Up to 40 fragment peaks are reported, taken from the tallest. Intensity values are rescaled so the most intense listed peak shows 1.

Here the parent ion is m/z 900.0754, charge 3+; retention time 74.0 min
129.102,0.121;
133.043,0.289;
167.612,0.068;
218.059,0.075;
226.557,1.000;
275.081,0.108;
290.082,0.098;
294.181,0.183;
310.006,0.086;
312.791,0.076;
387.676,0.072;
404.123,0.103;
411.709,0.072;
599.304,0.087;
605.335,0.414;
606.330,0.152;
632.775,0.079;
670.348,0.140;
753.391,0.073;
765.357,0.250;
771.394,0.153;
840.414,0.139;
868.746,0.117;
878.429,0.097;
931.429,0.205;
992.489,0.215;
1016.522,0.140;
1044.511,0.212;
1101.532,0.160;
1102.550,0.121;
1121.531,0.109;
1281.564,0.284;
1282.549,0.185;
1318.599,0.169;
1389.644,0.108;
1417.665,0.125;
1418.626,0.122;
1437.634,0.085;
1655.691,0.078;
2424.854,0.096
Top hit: VRVDEATC[Carbamidomethyl]IGC[Carbamidomethyl]GVC[Carbamidomethyl]ENLC[Carbamidomethyl]PDVFK 99%
Mods: carbamidomethylation on C8, carbamidomethylation on C11, carbamidomethylation on C14 and carbamidomethylation on C18; Formula: C111H180N32O38S4; Monoisotopic mass: 2697.2019 Da; Error: +0.9 ppm; Intensity explained: 61%; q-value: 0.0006; Protein match: Ferredoxin (CBS1_07995, A0ABX5QT23); Taxon: Fervidobacterium changbaicum; Measured neutral mass: 2697.204 Da
Annotation: 129.102 y_1-H2O; 133.043 Imm-C(cam); 218.059 int(GC[Carbamidomethyl]); 275.081 int(GC[Carbamidomethyl]G); 290.082 int(C[Carbamidomethyl]E); 294.181 y_2; 404.123 int(C[Carbamidomethyl]EN); 599.304 b_5; 605.335 y_5; 632.775 y_10-NH3++; 670.348 b_6; 753.391 b_7-H2O; 765.357 y_6; 771.394 b_7; 878.429 y_7; 931.429 b_8; 992.489 y_8; 1016.522 a_9; 1044.511 b_9; 1101.532 b_10; 1121.531 y_9; 1281.564 y_10; 1318.599 b_12; 1417.665 b_13; 1437.634 y_12

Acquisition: Sample organism: Fervidobacterium changbaicum. Sample conditions: strain: CBS-1; genome: CP026721. The proteins were cleaved with trypsin. Note that the instrument was Orbitrap Exploris 480.